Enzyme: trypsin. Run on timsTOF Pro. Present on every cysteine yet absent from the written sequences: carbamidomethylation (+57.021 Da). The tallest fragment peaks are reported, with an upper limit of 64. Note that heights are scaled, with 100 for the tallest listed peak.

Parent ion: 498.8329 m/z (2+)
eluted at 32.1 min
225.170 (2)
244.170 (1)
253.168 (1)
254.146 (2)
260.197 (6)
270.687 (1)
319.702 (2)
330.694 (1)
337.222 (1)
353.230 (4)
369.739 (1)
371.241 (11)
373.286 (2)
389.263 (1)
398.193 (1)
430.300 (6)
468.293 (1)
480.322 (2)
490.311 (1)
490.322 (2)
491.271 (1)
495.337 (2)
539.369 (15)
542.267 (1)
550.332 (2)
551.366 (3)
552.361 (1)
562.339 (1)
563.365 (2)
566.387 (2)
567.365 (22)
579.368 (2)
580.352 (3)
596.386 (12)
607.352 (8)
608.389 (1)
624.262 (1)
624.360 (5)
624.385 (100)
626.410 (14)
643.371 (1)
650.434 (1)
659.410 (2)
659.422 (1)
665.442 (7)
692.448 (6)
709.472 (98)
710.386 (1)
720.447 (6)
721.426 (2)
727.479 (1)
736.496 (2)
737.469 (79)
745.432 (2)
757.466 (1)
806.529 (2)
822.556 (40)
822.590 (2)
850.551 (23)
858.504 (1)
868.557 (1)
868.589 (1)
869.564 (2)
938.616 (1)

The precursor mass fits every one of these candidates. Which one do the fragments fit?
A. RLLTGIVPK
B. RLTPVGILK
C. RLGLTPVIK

Choice B, RLTPVGILK. Counting the matched b and y ions gives 3 for A, 10 for B and 5 for C.

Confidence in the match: very high
Identified fragments:
  260.197 y2
  373.286 y3
  430.300 y4
  727.479 y7
  371.241 b3
  468.293 b4
  567.365 b5
  624.385 b6
  737.469 b7
  850.551 b8
  709.472 y7-H2O
  822.556 y8-H2O
  253.168 b2-NH3
  353.230 b3-H2O
  550.332 b5-NH3
  607.352 b6-NH3
  720.447 b7-NH3
  539.369 a5
  596.386 a6
  490.322 prec-NH3 2+
  480.322 int. PVGIL